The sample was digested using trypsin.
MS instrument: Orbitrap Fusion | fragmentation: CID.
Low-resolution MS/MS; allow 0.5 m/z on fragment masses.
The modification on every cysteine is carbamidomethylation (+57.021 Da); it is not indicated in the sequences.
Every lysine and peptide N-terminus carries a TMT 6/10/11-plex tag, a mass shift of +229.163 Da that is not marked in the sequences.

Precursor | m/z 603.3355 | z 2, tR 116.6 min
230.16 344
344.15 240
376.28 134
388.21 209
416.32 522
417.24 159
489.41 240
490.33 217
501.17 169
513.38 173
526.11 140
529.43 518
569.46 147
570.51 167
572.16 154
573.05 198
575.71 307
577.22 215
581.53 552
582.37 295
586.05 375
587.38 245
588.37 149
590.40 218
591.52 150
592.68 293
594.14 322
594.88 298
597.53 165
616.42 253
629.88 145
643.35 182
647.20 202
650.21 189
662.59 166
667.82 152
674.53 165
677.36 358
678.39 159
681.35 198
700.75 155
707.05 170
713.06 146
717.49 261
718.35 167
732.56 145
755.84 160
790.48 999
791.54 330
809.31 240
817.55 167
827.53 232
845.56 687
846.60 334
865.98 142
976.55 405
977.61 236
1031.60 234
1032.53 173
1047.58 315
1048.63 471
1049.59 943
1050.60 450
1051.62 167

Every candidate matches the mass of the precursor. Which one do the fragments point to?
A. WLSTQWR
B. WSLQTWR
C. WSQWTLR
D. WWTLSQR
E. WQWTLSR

A
Ion matches (b and y): 10 for A, 6 for B, 5 for C, 3 for D and 4 for E.

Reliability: 0.99
Interpreted peaks: 790.48 (y6) | 845.56 (b5) | 416.32 (b1) | 529.43 (b2) | 677.36 (y5) | 846.60 (b5 13C) | 791.54 (y6 13C) | 594.14 (precursor-H2O++) | 717.49 (b4) | 616.42 (b3) | 489.41 (y3) | 1031.60 (b6) | 827.53 (b5-H2O) | 590.40 (y4) | 1032.53 (b6 13C) | 817.55 (a5) | 678.39 (y5 13C) | 417.24 (b1 13C)